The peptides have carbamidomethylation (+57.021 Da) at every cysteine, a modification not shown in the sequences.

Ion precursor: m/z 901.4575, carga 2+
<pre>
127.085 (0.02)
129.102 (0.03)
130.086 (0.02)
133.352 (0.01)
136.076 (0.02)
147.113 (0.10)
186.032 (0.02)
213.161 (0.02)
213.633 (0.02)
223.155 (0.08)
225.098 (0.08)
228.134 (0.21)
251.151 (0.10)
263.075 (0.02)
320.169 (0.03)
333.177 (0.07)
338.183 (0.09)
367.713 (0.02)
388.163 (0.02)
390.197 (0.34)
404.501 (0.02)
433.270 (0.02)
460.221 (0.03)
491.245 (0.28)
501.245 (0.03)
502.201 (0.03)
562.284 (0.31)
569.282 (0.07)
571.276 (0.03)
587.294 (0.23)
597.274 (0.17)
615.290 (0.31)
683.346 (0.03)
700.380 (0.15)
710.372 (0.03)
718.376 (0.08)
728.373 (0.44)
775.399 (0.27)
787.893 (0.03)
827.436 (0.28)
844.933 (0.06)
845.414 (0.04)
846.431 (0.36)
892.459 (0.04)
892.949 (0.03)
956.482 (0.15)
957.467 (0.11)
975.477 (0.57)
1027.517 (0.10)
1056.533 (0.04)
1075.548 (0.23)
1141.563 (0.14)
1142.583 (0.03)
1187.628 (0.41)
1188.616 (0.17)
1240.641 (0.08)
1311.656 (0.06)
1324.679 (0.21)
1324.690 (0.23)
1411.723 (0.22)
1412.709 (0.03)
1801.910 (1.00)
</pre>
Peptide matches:
#1 INYSHLVEAGGVATGGEK | high, 99%
Modified residues: none
Chemical formula: C78H124N22O27
Precursor error: -0.1 ppm
Share of listed intensity explained: 88%
Bond coverage: 15 of 17
Protein match: Maternal protein pumilio isoform X1 (LOC113492886, A0A7E5VDP0)
Species: Trichoplusia ni
Precursor neutral mass: 1800.900 Da
Identified fragments:
<pre>
127.085 (0.02) = none
129.102 (0.03) = y1-H2O
130.086 (0.02) = y1-NH3
133.352 (0.01) = none
136.076 (0.02) = Y immonium
147.113 (0.10) = y1
186.032 (0.02) = none
213.161 (0.02) = int LV
213.633 (0.02) = none
223.155 (0.08) = int HL-CO
225.098 (0.08) = int SH
228.134 (0.21) = b2
251.151 (0.10) = int HL
263.075 (0.02) = none
320.169 (0.03) = int SHL-H2O
333.177 (0.07) = y3
338.183 (0.09) = int SHL
367.713 (0.02) = none
388.163 (0.02) = int YSH
390.197 (0.34) = y4
404.501 (0.02) = none
433.270 (0.02) = none
460.221 (0.03) = b4-H2O
491.245 (0.28) = y5
501.245 (0.03) = int YSHL
502.201 (0.03) = int NYSH
562.284 (0.31) = y6
569.282 (0.07) = none
571.276 (0.03) = none
587.294 (0.23) = a5
597.274 (0.17) = b5-H2O
615.290 (0.31) = b5
683.346 (0.03) = none
700.380 (0.15) = a6
710.372 (0.03) = b6-H2O
718.376 (0.08) = y8
728.373 (0.44) = b6
775.399 (0.27) = y9
787.893 (0.03) = y16(2+)
827.436 (0.28) = b7
844.933 (0.06) = none
845.414 (0.04) = none
846.431 (0.36) = y10
892.459 (0.04) = precursor-H2O(2+)
892.949 (0.03) = precursor-NH3(2+)
956.482 (0.15) = b8
957.467 (0.11) = y11-H2O
975.477 (0.57) = y11
1027.517 (0.10) = b9
1056.533 (0.04) = y12-H2O
1075.548 (0.23) = none
1141.563 (0.14) = b11
1142.583 (0.03) = none
1187.628 (0.41) = y13
1188.616 (0.17) = none
1240.641 (0.08) = b12
1311.656 (0.06) = b13
1324.679 (0.21) = none
1324.690 (0.23) = y14
1411.723 (0.22) = y15
1412.709 (0.03) = b14
1801.910 (1.00) = precursor
</pre>

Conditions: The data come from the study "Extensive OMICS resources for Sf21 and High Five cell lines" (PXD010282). The study covers Spodoptera frugiperda and Trichoplusia ni. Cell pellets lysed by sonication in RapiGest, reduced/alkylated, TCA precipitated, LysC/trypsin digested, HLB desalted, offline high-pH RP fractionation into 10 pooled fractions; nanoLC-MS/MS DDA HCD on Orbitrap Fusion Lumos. The sample: strain: High Five; material: cells; extract: tryptic peptides, high pH reversed-phase prefractionated; method: MaxQuant Andromeda peak list, HCD FTMS. The protease used was trypsin. Note that fragments of known charge are reported as if singly charged.